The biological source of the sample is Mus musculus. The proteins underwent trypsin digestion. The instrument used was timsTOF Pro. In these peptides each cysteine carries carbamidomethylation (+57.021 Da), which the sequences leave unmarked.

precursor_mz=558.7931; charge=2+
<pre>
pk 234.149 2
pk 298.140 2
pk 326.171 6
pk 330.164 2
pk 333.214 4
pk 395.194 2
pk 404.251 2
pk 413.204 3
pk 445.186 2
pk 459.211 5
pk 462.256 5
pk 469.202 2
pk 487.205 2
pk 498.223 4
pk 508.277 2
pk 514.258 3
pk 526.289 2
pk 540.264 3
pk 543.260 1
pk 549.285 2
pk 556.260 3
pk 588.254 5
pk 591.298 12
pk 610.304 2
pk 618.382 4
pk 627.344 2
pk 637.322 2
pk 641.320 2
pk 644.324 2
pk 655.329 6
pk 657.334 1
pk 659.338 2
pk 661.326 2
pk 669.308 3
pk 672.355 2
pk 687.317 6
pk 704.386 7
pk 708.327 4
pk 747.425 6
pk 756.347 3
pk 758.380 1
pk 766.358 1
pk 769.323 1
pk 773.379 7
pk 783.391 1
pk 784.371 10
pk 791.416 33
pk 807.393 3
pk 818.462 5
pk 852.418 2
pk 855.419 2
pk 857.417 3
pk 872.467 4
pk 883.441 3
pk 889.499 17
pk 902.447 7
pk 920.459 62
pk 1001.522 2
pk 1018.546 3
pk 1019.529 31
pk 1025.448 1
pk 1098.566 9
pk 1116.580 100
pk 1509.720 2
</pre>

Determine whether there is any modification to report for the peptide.
Negative.

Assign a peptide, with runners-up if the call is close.
PVESIEEVSK
How sure: 0.99

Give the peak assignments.
234.149 y2, 326.171 b3, 330.164 ESI internal, 333.214 y3, 395.194 b4-H2O, 413.204 b4, 459.211 ESIE internal, 462.256 y4, 508.277 b5-H2O, 526.289 b5, 591.298 y5, 637.322 b6-H2O, 655.329 b6, 704.386 y6, 766.358 b7-H2O, 784.371 b7, 791.416 y7, 883.441 b8, 902.447 y8-H2O, 920.459 y8, 1001.522 y9-H2O, 1019.529 y9, 1116.580 parent